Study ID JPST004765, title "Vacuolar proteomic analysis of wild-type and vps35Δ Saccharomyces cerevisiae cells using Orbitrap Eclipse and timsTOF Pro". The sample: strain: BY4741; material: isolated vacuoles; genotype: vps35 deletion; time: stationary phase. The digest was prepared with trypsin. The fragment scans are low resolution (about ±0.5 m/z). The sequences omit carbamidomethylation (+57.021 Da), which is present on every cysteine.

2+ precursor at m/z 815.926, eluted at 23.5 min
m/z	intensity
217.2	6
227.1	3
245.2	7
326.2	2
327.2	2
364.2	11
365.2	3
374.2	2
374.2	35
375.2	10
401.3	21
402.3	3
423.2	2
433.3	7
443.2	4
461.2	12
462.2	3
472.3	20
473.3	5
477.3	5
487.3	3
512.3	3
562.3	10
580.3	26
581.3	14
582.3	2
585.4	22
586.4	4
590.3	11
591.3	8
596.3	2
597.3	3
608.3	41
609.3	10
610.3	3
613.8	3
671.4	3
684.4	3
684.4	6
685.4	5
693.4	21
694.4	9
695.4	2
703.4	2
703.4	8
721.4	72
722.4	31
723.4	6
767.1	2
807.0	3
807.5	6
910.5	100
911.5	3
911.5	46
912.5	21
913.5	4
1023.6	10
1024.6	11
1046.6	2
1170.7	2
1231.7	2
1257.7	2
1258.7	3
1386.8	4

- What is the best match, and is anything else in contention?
  PFESFLPEVIAPER
Conf.: 99%

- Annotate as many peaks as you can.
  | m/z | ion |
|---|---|
| 217.2 | a2 |
| 227.1 | b2-H2O |
| 245.2 | b2 |
| 374.2 | b3 |
| 375.2 | b3 M+1 |
| 401.3 | y3 |
| 402.3 | y3 M+1 |
| 433.3 | a4 |
| 443.2 | b4-H2O |
| 461.2 | b4 |
| 462.2 | b4 M+1 |
| 472.3 | y4 |
| 473.3 | y4 M+1 |
| 512.3 | y9^2 |
| 580.3 | a5 |
| 585.4 | y5 |
| 586.4 | y5 M+1 |
| 590.3 | b5-H2O |
| 608.3 | b5 |
| 609.3 | b5 M+1 |
| 684.4 | y6 |
| 693.4 | a6 |
| 703.4 | b6-H2O |
| 721.4 | b6 |
| 722.4 | b6 M+1 |
| 807.0 | p-H2O^2 |
| 910.5 | y8 |
| 911.5 | y8 M+1 |
| 1023.6 | y9 |
| 1046.6 | b9 |
| 1170.7 | y10 |
| 1257.7 | y11 |
| 1386.8 | y12 |

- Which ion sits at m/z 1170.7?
  m/z: 1170.7 | Ion: y10 | Description: the last 10 residues (FLPEVIAPER), charge 1+

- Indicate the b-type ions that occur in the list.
  b2, b3, b4, b5, b6 and b9.